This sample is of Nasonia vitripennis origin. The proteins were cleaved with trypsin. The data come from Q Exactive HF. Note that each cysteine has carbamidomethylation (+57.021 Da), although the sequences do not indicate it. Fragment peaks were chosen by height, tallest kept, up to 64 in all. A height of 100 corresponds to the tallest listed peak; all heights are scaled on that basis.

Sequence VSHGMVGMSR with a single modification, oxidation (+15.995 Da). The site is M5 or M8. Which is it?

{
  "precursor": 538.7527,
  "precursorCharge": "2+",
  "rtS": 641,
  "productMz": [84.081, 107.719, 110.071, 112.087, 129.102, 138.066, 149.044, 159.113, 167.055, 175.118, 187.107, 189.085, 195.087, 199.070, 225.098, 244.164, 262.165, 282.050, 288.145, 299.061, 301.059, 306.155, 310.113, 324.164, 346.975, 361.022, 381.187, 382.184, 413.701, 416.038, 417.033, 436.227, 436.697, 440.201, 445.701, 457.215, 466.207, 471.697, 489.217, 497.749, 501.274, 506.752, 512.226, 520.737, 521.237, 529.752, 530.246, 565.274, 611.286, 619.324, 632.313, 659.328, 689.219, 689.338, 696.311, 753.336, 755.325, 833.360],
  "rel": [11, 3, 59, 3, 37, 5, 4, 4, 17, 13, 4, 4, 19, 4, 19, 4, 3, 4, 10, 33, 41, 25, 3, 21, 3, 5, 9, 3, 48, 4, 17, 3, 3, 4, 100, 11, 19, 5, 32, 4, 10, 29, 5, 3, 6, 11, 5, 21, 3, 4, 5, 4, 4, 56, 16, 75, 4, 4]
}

Assigned site M8: VSHGMVGM(ox)SR. Placement on M8 fits y4 at 466.207, b5 at 512.226 and y5 at 565.274; placement on M5 does not.

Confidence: 0.99
Peak assignments: H immonium at 110.071; R-NH3 immonium at 112.087; a2 at 159.113; y1 at 175.118; b2 at 187.107; int(HG) at 195.087; int(SH) at 225.098; b6(2+) at 306.155; b3 at 324.164; b4 at 381.187; y8-CH4SO(2+) at 413.701; y8-H2O(2+) at 436.697; y8(2+) at 445.701; y9-CH4SO(2+) at 457.215; y4 at 466.207; y9(2+) at 489.217; y5-CH4SO at 501.274; parent-CH4SO(2+) at 506.752; b5 at 512.226; parent-H2O(2+) at 529.752; y5 at 565.274; b6 at 611.286; y6-CH4SO at 632.313; y7-CH4SO at 689.338; y6 at 696.311; y7 at 753.336